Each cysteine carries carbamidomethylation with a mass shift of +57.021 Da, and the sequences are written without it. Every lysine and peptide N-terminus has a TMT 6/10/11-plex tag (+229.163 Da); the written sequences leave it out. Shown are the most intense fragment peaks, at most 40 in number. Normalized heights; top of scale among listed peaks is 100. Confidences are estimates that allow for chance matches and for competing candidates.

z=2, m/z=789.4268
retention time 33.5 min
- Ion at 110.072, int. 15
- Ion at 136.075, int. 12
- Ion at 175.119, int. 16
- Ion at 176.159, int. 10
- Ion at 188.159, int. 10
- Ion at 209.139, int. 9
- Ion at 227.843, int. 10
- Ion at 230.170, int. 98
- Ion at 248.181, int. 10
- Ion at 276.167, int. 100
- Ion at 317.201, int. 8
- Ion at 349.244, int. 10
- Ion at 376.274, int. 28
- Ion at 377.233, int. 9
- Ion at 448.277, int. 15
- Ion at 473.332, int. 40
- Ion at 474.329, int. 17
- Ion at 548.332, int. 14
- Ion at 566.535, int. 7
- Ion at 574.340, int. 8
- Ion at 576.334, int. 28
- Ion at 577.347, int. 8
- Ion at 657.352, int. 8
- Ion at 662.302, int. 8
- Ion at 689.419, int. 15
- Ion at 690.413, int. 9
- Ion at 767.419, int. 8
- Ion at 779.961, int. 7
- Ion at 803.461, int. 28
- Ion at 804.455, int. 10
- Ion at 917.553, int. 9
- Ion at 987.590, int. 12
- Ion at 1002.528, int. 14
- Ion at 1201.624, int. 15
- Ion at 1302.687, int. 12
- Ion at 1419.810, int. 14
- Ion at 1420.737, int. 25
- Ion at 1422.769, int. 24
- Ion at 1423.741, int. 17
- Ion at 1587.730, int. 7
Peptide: FAQLNLAAEDTR, 0.99
Chemical formula: C66[13C]4H113N18[15N]O22
Explained intensity: 54%
Cleavages seen: 9 of 11
Identified fragments: 175.119 y1; 230.170 intact tag; 276.167 y2; 349.244 a1; 377.233 b1; 448.277 b2; 548.332 a3; 576.334 b3; 662.302 y6; 689.419 b4; 803.461 b5; 987.590 b7; 1002.528 y9; 1201.624 y11; 1302.687 b10

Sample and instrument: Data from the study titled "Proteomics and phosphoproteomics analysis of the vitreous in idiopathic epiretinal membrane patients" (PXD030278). The sample derives from Homo sapiens. Proteolysis was carried out with trypsin. Mass spectrometer Orbitrap Exploris 480, fragmentation HCD.